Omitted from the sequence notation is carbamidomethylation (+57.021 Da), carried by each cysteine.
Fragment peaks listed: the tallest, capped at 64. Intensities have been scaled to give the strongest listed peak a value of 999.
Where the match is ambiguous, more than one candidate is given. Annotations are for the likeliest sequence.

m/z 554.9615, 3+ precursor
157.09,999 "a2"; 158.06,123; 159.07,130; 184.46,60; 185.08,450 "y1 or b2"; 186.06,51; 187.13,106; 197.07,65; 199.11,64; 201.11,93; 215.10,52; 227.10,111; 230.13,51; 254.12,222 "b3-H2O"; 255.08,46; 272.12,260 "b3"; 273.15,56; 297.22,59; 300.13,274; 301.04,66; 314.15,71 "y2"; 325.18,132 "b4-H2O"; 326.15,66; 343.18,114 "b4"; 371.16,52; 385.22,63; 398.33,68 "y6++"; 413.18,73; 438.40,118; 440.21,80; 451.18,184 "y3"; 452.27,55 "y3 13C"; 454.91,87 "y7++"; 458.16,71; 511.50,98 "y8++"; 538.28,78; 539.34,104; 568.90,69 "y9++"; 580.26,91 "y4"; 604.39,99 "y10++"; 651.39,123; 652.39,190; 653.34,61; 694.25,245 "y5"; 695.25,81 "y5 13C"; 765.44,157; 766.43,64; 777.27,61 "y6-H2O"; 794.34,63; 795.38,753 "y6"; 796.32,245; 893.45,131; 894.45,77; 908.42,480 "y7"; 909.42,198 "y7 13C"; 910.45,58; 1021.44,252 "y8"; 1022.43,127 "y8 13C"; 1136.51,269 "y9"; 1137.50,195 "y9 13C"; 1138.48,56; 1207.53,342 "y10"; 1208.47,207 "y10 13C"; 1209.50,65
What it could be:
#1 ALSAIADLLTNEHER[Label:13C(6)15N(4)] | very strong
Modified residues: a heavy SILAC label on R15 | Elemental formula: C64[13C]6H117N17[15N]4O25 | Calculated mass: 1661.8612 Da | Error: +0.9 ppm | Species: Homo sapiens | Precursor neutral mass: 1661.863 Da | Order taken from the database: A1-S3, E14-R15

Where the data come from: Organism of origin: Homo sapiens. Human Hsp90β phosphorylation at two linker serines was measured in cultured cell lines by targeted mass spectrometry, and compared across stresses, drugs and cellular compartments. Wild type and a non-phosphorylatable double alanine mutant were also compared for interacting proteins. Mass spectrometer: Orbitrap Fusion. Low-resolution MS/MS; allow 0.5 m/z on fragment masses.